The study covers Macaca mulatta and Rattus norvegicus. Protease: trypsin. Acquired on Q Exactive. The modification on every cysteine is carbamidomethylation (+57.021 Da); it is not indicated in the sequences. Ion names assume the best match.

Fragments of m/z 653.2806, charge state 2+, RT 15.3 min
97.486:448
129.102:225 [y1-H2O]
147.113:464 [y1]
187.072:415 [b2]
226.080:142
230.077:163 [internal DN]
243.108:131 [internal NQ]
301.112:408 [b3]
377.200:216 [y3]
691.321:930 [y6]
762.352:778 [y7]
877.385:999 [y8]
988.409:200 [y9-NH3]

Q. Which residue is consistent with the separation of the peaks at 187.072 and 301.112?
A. That is a gap of 114.040, so it matches asparagine (N) (residue mass 114.043).

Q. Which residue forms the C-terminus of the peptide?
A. Lysine [K].

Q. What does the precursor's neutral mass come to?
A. With 1.00728 as the proton mass, (m/z − 1.00728) × 2 = 1304.547 Da.

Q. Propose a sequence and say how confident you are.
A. ADNQDAGQETEK
Confidence: 99%

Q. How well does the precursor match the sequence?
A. Theory gives m/z 653.2813; the error is then -1.1 ppm.